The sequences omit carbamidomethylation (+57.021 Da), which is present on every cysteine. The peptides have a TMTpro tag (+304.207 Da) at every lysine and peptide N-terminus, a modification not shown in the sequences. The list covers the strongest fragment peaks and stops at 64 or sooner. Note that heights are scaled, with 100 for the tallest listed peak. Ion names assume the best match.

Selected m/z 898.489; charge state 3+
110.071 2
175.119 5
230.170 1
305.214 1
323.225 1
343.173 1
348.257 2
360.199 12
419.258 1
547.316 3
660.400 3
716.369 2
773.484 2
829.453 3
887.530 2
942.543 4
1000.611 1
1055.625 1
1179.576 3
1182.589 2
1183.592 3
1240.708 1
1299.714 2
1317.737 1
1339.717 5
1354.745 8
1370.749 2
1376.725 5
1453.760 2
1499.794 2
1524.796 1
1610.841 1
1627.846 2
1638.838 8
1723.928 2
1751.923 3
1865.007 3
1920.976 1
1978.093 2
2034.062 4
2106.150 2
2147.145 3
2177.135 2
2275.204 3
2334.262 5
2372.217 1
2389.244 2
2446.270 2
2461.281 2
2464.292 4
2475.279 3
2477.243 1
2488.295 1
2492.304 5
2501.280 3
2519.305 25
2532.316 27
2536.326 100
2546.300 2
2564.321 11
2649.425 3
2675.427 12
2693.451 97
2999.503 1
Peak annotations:
175.119	y1
360.199	y3
716.369	y6
829.453	y7
942.543	y8
1055.625	y9
1240.708	y11
1354.745	y12
1920.976	y17
2034.062	y18
2147.145	y19
2275.204	y20
419.258	b1
547.316	b2
660.400	b3
773.484	b4
887.530	b5
1000.611	b6
1339.717	b9
1453.760	b10
1524.796	b11
1638.838	b12
1751.923	b13
1865.007	b14
1978.093	b15
2106.150	b16
2334.262	b18
343.173	y3-NH3
1610.841	a12
1723.928	a13
2693.451	precursor
305.214	intact tag
Putative peptide: NQILNLTTDNANILLQIDNAR plus a sodium ion in place of a proton (+21.982 Da), site not determined
Confidence in the match: very likely
Protein: Keratin, type I cytoskeletal 10 (KRT10, P13645) | Position in protein: 208-228 | Measured neutral mass: 2692.445 Da

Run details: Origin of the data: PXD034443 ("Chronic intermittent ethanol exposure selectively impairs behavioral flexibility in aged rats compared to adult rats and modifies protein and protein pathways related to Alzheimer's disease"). Source species: Rattus norvegicus. Experimental condition: material: hippocampus; time: aged (70 weeks old at start); tmt mix: ethanol gavage and water gavage rats; fraction: 8. The digesting enzyme was trypsin. Spectrometer: Q Exactive HF.